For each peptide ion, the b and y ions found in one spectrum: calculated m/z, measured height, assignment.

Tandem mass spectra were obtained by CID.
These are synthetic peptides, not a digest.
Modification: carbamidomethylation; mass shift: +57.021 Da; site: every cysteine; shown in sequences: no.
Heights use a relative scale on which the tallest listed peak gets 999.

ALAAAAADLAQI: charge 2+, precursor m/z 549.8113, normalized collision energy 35
(185.1284 175) [b2]|(256.1656 66) [b3]|(260.1605 153) [y2]|(327.2027 106) [b4]|(331.1976 118) [y3]|(398.2398 374) [b5]|
(444.2816 167) [y4]|(469.2769 829) [b6]|(540.3140 796) [b7]|(559.3086 439) [y5]|(630.3457 527) [y6]|(655.3409 249) [b8]|
(701.3828 424) [y7]|(768.4250 378) [b9]|(772.4199 202) [y8]|(839.4622 457) [b10]|(843.4570 85) [y9]|(914.4942 73) [y10]|
(967.5208 999) [b11]

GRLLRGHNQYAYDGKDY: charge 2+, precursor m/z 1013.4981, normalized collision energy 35
(297.1081 1) [y2]|(327.2139 1) [b3]|(425.2031 1) [y3]|(440.2980 3) [b4]|(452.7648 4) [b8++]|(482.2245 10) [y4]|
(516.7941 3) [b9++]|(596.3991 11) [b5]|(597.2515 5) [y5]|(598.3258 8) [b10++]|(618.7620 1) [y10++]|(633.8444 13) [b11++]|
(653.4205 3) [b6]|(687.2914 1) [y11++]|(715.3760 17) [b12++]|(715.8022 10) [y12++]|(760.3148 4) [y6]|(772.8895 999) [b13++]|
(790.4795 6) [b7]|(793.8528 4) [y13++]|(801.4002 12) [b14++]|(831.3519 6) [y7]|(850.3948 3) [y14++]|(865.4477 56) [b15++]|
(904.5224 17) [b8]|(906.9368 8) [y15++]|(922.9612 419) [b16++]|(984.9874 2) [y16++]|(994.4153 4) [y8]|(1032.5809 3) [b9]|
(1122.4739 2) [y9]|(1195.6443 3) [b10]|(1236.5167 5) [y10]|(1266.6814 3) [b11]|(1373.5757 4) [y11]|(1429.7448 2) [b12]|
(1430.5972 14) [y12]|(1544.7717 7) [b13]|(1586.6982 1) [y13]|(1601.7931 1) [b14]|(1699.7823 1) [y14]|(1812.8663 3) [y15]

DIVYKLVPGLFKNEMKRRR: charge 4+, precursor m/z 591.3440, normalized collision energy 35
(166.1137 1) [y2++]|(175.1190 50) [y1]|(229.1183 133) [b2]|(244.1642 59) [y3++]|(249.4904 26) [y5+++]|(292.5046 56) [y6+++]|
(308.2117 12) [y4++]|(310.1761 16) [b5++]|(328.1867 78) [b3]|(330.5189 23) [y7+++]|(331.2201 19) [y2]|(373.2172 30) [y8+++]|
(373.7320 113) [y5++]|(416.2524 69) [b7++]|(422.2400 99) [y9+++]|(438.2532 27) [y6++]|(458.6112 57) [b12+++]|(464.7787 70) [b8++]|
(478.9419 79) [y11+++]|(487.3212 99) [y3]|(491.2500 88) [b4]|(493.2895 60) [b9++]|(495.2747 121) [y7++]|(511.2928 790) [y12+++]|
(539.6397 93) [b14+++]|(544.3156 270) [y13+++]|(559.3222 235) [y8++]|(583.3199 230) [b15+++]|(615.4161 89) [y4]|(619.3450 109) [b5]|
(623.3657 82) [b11++]|(624.7086 398) [y15+++]|(626.0182 150) [b16+++]|(678.0519 123) [b17+++]|(679.0630 439) [y16+++]|(687.4132 133) [b12++]|
(689.3984 205) [y10++]|(717.9092 128) [y11++]|(730.0856 174) [b18+++]|(732.4291 183) [b6]|(744.4347 91) [b13++]|(749.7805 102) [y18+++]|
(766.4355 999) [y12++]|(808.9560 67) [b14++]|(815.9697 163) [y13++]|(831.4974 125) [b7]|(872.5118 266) [y14++]|(874.4762 27) [b15++]|
(875.4992 13) [y6]|(928.5502 20) [b8]|(936.5593 29) [y15++]|(938.5237 23) [b16++]|(985.5717 28) [b9]|(989.5421 12) [y7]|
(1016.5742 5) [b17++]|(1067.6251 5) [y17++]|(1094.6248 1) [b18++]|(1098.6558 17) [b10]|(1117.6371 1) [y8]|(1124.1671 1) [y18++]|
(1245.7241 5) [b11]|(1264.7056 2) [y9]|(1434.8110 1) [y11]

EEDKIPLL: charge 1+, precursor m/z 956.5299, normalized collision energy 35
(342.2387 18) [y3]|(374.1194 10) [b3]|(455.3228 28) [y4]|(502.2144 317) [b4]|(583.4178 23) [y5]|(615.2985 999) [b5]|
(698.4447 38) [y6]|(712.3512 34) [b6]|(825.4352 179) [b7]|(827.4873 14) [y7]

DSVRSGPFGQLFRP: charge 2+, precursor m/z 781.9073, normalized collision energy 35
(272.1717 4) [y2]|(302.1347 3) [b3]|(350.1747 2) [b7++]|(419.2401 10) [y3]|(452.2196 3) [b9++]|(458.2358 18) [b4]|
(481.2664 4) [y8++]|(516.2489 7) [b10++]|(532.3242 11) [y4]|(545.2678 10) [b5]|(553.2931 5) [y10++]|(602.2892 13) [b6]|
(631.3436 11) [y11++]|(646.3251 9) [b12++]|(660.3828 14) [y5]|(680.8779 15) [y12++]|(699.3420 10) [b7]|(717.4042 25) [y6]|
(724.3757 999) [b13++]|(724.3939 999) [y13++]|(846.4105 19) [b8]|(864.4727 10) [y7]|(903.4319 14) [b9]|(961.5254 26) [y8]|
(1018.5469 45) [y9]|(1031.4905 25) [b10]|(1105.5789 71) [y10]|(1144.5746 21) [b11]|(1261.6801 1) [y11]|(1291.6429 16) [b12]|
(1360.7484 1) [y12]|(1447.7440 2) [b13]|(1447.7805 2) [y13]

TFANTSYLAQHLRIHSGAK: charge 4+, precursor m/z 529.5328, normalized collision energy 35
(167.0923 1) [y5+++]|(204.7870 1) [y6+++]|(218.1499 1) [y2]|(249.1234 61) [b2]|(250.1348 8) [y5++]|(275.1714 1) [y3]|
(294.5154 1) [y8+++]|(320.1605 8) [b3]|(340.2017 1) [y9+++]|(362.2034 2) [y4]|(382.8879 15) [y10+++]|(384.7274 4) [y7++]|
(406.5669 6) [y11+++]|(434.2034 5) [b4]|(441.2694 5) [y8++]|(444.2616 19) [y12+++]|(498.6160 12) [y13+++]|(499.2623 11) [y5]|
(501.9283 7) [b13+++]|(509.7989 30) [y9++]|(535.2511 1) [b5]|(539.6230 2) [b14+++]|(561.3093 28) [y15+++]|(573.8282 22) [y10++]|
(585.3093 2) [b15+++]|(599.3236 96) [y16+++]|(609.3467 52) [y11++]|(612.3464 4) [y6]|(614.3199 4) [b16+++]|(617.7962 100) [b11++]|
(622.2831 8) [b6]|(623.0026 999) [y17+++]|(633.3271 8) [b17+++]|(657.0062 11) [b18+++]|(665.8887 57) [y12++]|(672.0255 74) [y18+++]|
(674.3383 4) [b12++]|(747.4204 50) [y13++]|(752.3888 1) [b13++]|(768.4475 7) [y7]|(785.3464 4) [b7]|(790.9364 31) [y14++]|
(841.4603 31) [y15++]|(877.4603 1) [b15++]|(881.5316 2) [y8]|(898.4305 4) [b8]|(898.4818 4) [y16++]|(934.0003 1) [y17++]|
(1018.5905 1) [y9]

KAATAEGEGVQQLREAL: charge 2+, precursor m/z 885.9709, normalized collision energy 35
(271.1765 16) [b3]|(332.1816 6) [y3]|(372.2242 33) [b4]|(408.1983 22) [b9++]|(443.2613 90) [b5]|(488.2827 254) [y4]|
(507.2906 11) [y9++]|(572.3038 217) [b6]|(585.7911 19) [b12++]|(600.3226 18) [y11++]|(601.3668 244) [y5]|(629.3253 65) [b7]|
(642.3331 13) [b13++]|(664.8439 16) [y12++]|(700.3624 28) [y13++]|(720.3837 304) [b14++]|(729.4254 287) [y6]|(758.3679 342) [b8]|
(784.9050 389) [b15++]|(786.4048 49) [y15++]|(815.3893 63) [b9]|(820.4235 859) [b16++]|(821.9234 111) [y16++]|(857.4839 694) [y7]|
(914.4578 247) [b10]|(956.5524 147) [y8]|(1013.5738 829) [y9]|(1042.5164 159) [b11]|(1142.6165 192) [y10]|(1170.5750 132) [b12]|
(1199.6378 999) [y11]|(1283.6591 152) [b13]|(1328.6804 449) [y12]|(1399.7175 258) [y13]|(1439.7601 17) [b14]|(1500.7653 196) [y14]|
(1571.8024 139) [y15]|(1642.8395 145) [y16]

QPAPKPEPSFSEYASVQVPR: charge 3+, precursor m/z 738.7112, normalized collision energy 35
(226.1186 25) [b2]|(272.1717 220) [y2]|(297.1557 21) [b3]|(310.1818 16) [b6++]|(343.2032 40) [y6++]|(371.2401 258) [y3]|
(378.7218 39) [y7++]|(394.2085 31) [b4]|(423.2294 16) [b8++]|(460.2534 20) [y8++]|(466.7455 30) [b9++]|(499.2987 474) [y4]|
(540.2797 25) [b10++]|(568.2908 46) [y10++]|(598.3671 274) [y5]|(619.3562 73) [b6]|(648.3170 219) [b12++]|(685.3409 660) [y12++]|
(685.3992 660) [y6]|(729.8486 999) [b13++]|(748.3988 27) [b7]|(756.4363 581) [y7]|(765.3672 110) [b14++]|(808.8832 94) [b15++]|
(845.4516 23) [b8]|(846.9150 50) [y15++]|(858.4174 87) [b16++]|(919.4996 312) [y8]|(922.4467 109) [b17++]|(932.4836 167) [b9]|
(959.4889 60) [y17++]|(971.9809 304) [b18++]|(995.0074 94) [y18++]|(1020.5073 23) [b19++]|(1043.5338 15) [y19++]|(1048.5422 90) [y9]|
(1079.5520 3) [b10]|(1135.5742 59) [y10]|(1166.5841 22) [b11]|(1282.6426 7) [y11]|(1295.6266 13) [b12]|(1466.7274 2) [y13]|
(1692.8228 2) [y15]

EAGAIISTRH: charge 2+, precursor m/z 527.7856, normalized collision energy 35
(156.0768 85) [y1]|(201.0870 14) [b2]|(258.1085 37) [b3]|(307.1745 11) [y5++]|(312.1779 76) [y2]|(329.1456 140) [b4]|
(363.7165 70) [y6++]|(399.2350 38) [y7++]|(413.2256 121) [y3]|(427.7458 243) [y8++]|(442.2296 167) [b5]|(450.2509 5) [b9++]|
(463.2643 67) [y9++]|(500.2576 742) [y4]|(555.3137 60) [b6]|(613.3416 999) [y5]|(642.3457 16) [b7]|(726.4257 377) [y6]|
(743.3934 4) [b8]|(797.4628 23) [y7]|(854.4843 63) [y8]|(899.4945 242) [b9]|(925.5214 18) [y9]

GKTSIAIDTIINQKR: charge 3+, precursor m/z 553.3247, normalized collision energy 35
(175.1190 7) [y1]|(186.1237 72) [b2]|(216.1399 1) [y3++]|(244.1474 1) [b5++]|(273.1613 6) [y4++]|(279.6659 1) [b6++]|
(287.1714 11) [b3]|(303.2139 9) [y2]|(329.7034 27) [y5++]|(336.2080 1) [b7++]|(374.2034 8) [b4]|(386.2454 11) [y6++]|
(431.2725 15) [y3]|(436.7693 97) [y7++]|(444.2453 7) [b9++]|(487.2875 26) [b5]|(494.2827 26) [y8++]|(500.7873 4) [b10++]|
(545.3154 46) [y4]|(550.8248 1) [y9++]|(557.3293 1) [b11++]|(558.3246 5) [b6]|(586.3433 92) [y10++]|(614.3508 1) [b12++]|
(642.8853 54) [y11++]|(658.3995 138) [y5]|(671.4086 9) [b7]|(678.3801 15) [b13++]|(686.4014 265) [y12++]|(736.9252 999) [y13++]|
(742.4276 9) [b14++]|(771.4835 17) [y6]|(786.4356 17) [b8]|(800.9727 1) [y14++]|(872.5312 24) [y7]|(887.4833 13) [b9]|
(987.5582 24) [y8]|(1000.5673 12) [b10]|(1100.6422 7) [y9]|(1113.6514 2) [b11]|(1171.6793 7) [y10]|(1227.6943 1) [b12]|
(1284.7634 1) [y11]|(1355.7529 1) [b13]

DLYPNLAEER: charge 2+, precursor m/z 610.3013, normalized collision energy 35
(175.1190 1) [y1]|(229.1183 93) [b2]|(304.1616 16) [y2]|(366.1878 1) [y6++]|(392.1816 230) [b3]|(414.7141 121) [y7++]|
(433.2041 25) [y3]|(489.2344 6) [b4]|(496.2458 476) [y8++]|(504.2412 45) [y4]|(552.7878 2) [y9++]|(603.2773 1) [b5]|
(617.3253 6) [y5]|(716.3614 33) [b6]|(731.3682 17) [y6]|(787.3985 18) [b7]|(828.4210 999) [y7]|(916.4411 9) [b8]|
(991.4843 139) [y8]|(1045.4836 5) [b9]